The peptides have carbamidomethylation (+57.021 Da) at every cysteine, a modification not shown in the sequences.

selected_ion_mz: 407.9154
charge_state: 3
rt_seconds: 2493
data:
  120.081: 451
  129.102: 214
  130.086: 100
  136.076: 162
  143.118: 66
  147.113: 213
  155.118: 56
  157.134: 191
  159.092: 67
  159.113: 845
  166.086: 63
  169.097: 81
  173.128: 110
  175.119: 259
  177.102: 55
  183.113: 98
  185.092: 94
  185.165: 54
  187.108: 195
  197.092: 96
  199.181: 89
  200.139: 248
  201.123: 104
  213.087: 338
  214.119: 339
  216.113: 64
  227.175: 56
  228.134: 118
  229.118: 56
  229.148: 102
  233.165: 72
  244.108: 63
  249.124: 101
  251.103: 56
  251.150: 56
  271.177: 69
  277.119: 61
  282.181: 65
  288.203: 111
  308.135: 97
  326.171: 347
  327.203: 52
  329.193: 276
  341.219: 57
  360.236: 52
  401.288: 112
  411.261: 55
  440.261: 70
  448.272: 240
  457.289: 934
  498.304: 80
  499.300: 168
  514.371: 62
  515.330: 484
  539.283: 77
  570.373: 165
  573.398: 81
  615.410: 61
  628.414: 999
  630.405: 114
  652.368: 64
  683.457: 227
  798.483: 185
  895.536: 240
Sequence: VNIPDLLPGRK
Assignment confidence: almost certain
Next best: none close
PTMs: none; Calculated mass: 1220.7241 Da; Precursor error: +0.2 ppm; Source protein: Fibronectin (FN1, P02751); Residues: 775-785; Species: Homo sapiens; Observed mass: 1220.724 Da; Cleavage: one end was not made by the enzyme
Peak assignments:
  457.289 y_4
  326.171 int. IPD
  214.119 b_2
  448.272 y_8 2+
  895.536 y_8
  683.457 y_6
  129.102 y_1-H2O
  147.113 y_1
  798.483 y_7
  570.373 y_5
  229.148 y_4 2+
  130.086 y_1-NH3
  197.092 b_2-NH3
  539.283 b_5
  440.261 y_4-NH3
  652.368 b_6
  360.236 y_3
  327.203 b_3

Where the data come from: Taxonomy: Homo sapiens. The proteins had been digested by trypsin. The fragmentation method was HCD, and the measurements were made on Orbitrap Fusion Lumos.